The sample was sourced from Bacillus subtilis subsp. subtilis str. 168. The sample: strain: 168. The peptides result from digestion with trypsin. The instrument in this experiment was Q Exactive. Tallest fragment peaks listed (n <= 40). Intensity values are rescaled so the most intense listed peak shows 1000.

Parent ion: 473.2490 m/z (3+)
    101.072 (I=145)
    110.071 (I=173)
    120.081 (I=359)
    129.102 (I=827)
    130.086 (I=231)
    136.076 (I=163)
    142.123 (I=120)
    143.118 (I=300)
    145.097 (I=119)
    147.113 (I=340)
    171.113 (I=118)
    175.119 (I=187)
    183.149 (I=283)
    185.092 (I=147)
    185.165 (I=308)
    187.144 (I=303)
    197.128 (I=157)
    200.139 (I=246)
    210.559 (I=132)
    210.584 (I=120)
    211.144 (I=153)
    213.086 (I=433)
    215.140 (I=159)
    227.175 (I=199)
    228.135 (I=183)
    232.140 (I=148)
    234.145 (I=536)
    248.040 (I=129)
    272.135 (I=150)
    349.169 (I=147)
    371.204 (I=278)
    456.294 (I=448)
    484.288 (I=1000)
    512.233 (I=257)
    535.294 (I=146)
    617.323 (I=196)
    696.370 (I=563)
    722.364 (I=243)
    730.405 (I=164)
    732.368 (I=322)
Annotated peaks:
y1	147.113
y2	234.145
y3	349.169
y4	512.233
y6	722.364
b2	272.135
b3	371.204
b4	484.288
b6	696.370
b9++	535.294
y1-H2O	129.102
y1-NH3	130.086
a4	456.294
imm Y	136.076
Best hit: RDVLPDPIYN(deam)SK [99%]
Modifications: deamidation on N10; Monoisotopic mass: 1416.7249 Da; Backbone bonds with an ion: 8 of 11; Observed mass: 1416.725 Da; Stretches of unproven order: R1-D2, P5-D6, P7-I8